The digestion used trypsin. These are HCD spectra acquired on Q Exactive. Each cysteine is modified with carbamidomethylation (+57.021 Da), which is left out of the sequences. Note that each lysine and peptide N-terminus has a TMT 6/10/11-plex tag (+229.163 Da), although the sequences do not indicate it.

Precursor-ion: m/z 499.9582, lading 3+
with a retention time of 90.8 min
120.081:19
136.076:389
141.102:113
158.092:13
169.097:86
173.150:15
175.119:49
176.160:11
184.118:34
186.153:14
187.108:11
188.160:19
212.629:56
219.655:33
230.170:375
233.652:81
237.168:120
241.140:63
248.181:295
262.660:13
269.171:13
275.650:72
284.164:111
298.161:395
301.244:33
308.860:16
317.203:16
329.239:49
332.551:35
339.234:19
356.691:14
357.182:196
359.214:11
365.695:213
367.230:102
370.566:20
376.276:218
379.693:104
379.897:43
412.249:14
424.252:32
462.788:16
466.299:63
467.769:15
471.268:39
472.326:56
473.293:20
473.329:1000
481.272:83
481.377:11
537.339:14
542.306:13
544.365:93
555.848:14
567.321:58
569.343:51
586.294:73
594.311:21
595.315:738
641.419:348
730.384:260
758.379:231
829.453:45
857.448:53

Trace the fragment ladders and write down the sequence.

The precursor is at m/z 499.9582, its charge is 3+, and its neutral mass is 1496.853 Da.

Stepping through the y ions from the C-terminus, beginning from water plus a proton (19.018):
y1 376.276: +357.258 = K(+229.16)
y2 473.329: +97.053 = P
y3 544.365: +71.036 = A
y4 641.419: +97.054 = P
Spacing between the final y ion and MH+: 856.44 = residues left unassigned

The b ions, taken from the N-terminus, build up from a proton (1.007):
b1 367.230: +366.223 = H with the terminal +229.16
b2 424.252: +57.022 = G
b3 481.272: +57.020 = G
b4 595.315: +114.043 = N
b5 758.379: +163.064 = Y
b6 857.448: +99.069 = V

It matches HGGNYVPAPK, which is 1496.851 Da by calculation.

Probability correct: 99%
Annotation: 136.08 = Y immonium; 141.10 = int(PA-CO); 169.10 = int(PA); 184.12 = b1^2; 212.63 = b2^2; 230.17 = cleaved tag; 237.17 = y2^2; 241.14 = b3^2; 298.16 = b4^2; 339.23 = a1; 367.23 = b1; 376.28 = y1; 379.69 = b5^2; 424.25 = b2; 473.33 = y2; 481.27 = b3; 544.37 = y3; 567.32 = a4; 595.32 = b4; 641.42 = y4; 730.38 = a5; 758.38 = b5; 829.45 = a6; 857.45 = b6